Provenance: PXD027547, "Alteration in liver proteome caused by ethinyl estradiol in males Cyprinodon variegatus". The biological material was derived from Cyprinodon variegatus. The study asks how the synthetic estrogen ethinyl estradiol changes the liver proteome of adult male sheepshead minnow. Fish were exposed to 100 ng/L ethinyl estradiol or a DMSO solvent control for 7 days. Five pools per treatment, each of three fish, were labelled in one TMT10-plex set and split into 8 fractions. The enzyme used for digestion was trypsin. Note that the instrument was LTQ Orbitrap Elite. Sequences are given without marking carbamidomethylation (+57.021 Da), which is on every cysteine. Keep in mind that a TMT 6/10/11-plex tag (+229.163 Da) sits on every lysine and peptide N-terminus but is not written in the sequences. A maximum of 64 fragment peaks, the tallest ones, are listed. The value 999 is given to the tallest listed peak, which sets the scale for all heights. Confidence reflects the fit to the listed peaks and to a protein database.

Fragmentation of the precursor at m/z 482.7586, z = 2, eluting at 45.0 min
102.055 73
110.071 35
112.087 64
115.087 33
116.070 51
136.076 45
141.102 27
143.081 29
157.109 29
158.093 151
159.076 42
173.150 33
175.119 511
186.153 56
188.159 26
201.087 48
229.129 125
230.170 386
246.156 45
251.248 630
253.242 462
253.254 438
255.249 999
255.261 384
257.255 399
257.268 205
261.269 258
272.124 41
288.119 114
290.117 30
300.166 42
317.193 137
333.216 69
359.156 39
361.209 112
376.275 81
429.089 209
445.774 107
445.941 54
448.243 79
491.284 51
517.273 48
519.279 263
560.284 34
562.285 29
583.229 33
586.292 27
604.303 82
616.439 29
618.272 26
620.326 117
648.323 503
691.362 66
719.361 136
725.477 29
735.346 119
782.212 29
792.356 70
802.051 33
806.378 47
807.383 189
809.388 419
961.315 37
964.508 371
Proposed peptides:
1. MSAEAAR - firm
Calculated monoisotopic mass: 963.5011 Da
Bonds covered: 6 of 6
Source protein: Collagen alpha-2(VI) chain (A0A3Q2EA41)
Species: Cyprinodon variegatus
Neutral mass: 963.503 Da
Peak identities: 102.055: imm. E, 112.087: imm. R-NH3, 157.109: y(1)-H2O, 158.093: y(1)-NH3, 175.119: y(1), 229.129: y(2)-NH3, 230.170: cleaved tag, 246.156: y(2), 272.124: int. AEA, 288.119: int. SAE, 300.166: y(3)-NH3, 317.193: y(3), 333.216: a(1), 359.156: int. SAEA, 361.209: b(1), 448.243: b(2), 491.284: a(3), 517.273: y(5), 519.279: b(3), 586.292: y(6)-H2O, 604.303: y(6), 620.326: a(4), 648.323: b(4), 691.362: a(5), 719.361: b(5), 964.508: prec